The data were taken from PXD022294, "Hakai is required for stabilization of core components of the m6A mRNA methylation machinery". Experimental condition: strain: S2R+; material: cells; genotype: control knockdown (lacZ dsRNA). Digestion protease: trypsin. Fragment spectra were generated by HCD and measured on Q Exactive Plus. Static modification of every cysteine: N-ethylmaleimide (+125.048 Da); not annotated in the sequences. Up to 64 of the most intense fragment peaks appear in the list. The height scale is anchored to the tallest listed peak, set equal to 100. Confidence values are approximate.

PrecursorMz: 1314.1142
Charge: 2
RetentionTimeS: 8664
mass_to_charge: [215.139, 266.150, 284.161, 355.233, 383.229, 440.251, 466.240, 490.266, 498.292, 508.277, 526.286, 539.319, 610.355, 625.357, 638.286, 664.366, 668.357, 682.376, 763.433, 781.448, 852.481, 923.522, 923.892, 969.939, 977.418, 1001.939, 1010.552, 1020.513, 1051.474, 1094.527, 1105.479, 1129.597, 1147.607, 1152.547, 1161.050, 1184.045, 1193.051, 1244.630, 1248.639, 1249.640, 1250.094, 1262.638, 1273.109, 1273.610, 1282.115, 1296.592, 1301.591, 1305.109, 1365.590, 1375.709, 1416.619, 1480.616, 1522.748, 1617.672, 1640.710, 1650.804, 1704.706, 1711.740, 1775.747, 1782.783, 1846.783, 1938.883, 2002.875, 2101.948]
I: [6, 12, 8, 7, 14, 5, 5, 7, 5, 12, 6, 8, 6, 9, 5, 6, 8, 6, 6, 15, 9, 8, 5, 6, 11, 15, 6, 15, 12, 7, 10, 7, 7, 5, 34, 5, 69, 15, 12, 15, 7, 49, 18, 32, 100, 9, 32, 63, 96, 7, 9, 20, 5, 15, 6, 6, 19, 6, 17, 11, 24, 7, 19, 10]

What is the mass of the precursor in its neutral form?
2626.214 Da = 2 × (m/z − 1.00728).

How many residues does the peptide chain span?
A total of 24 residues.

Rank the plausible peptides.
1) EIPSVVGVAASHDPYGASYNM[Oxidation]QYR, 0.99

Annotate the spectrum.
215.139 a(2), 266.150 int. PSV-H2O, 284.161 int. PSV, 355.233 int. VVGV, 383.229 int. PSVV, 440.251 int. PSVVG, 466.240 y(3), 498.292 a(5), 508.277 b(5)-H2O, 526.286 b(5), 539.319 int. PSVVGV, 625.357 b(6), 664.366 b(7)-H2O, 682.376 b(7), 763.433 b(8)-H2O, 781.448 b(8), 852.481 b(9), 923.522 b(10), 923.892 y(16)++, 969.939 y(18)-CH4SO++, 977.418 y(7), 1001.939 y(18)++, 1010.552 b(11), 1051.474 y(19)++, 1105.479 y(9), 1129.597 b(12)-H2O, 1147.607 b(12), 1161.050 y(22)-CH4SO++, 1184.045 y(22)-H2O++, 1193.051 y(22)++, 1244.630 b(13)-H2O, 1262.638 b(13), 1282.115 precursor-CH4SO++, 1301.591 y(11)-CH4SO, 1305.109 precursor-H2O++, 1365.590 y(11), 1416.619 y(12)-CH4SO, 1480.616 y(12), 1522.748 b(15), 1617.672 y(13), 1640.710 y(14)-CH4SO, 1650.804 b(17), 1704.706 y(14), 1711.740 y(15)-CH4SO, 1775.747 y(15), 1782.783 y(16)-CH4SO, 1846.783 y(16), 1938.883 y(18)-CH4SO, 2002.875 y(18), 2101.948 y(19)

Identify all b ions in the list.
b5, b6, b7, b8, b9, b10, b11, b12, b13, b15 and b17.

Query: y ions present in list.
y3, y7, y9, y11, y12, y13, y14, y15, y16, y18, y19 and y22.

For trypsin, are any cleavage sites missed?
None.

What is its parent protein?
Protein argonaute-2 (AGO2, Q9VUQ5), residues 975 to 998; number of other genes with the same peptide: 1.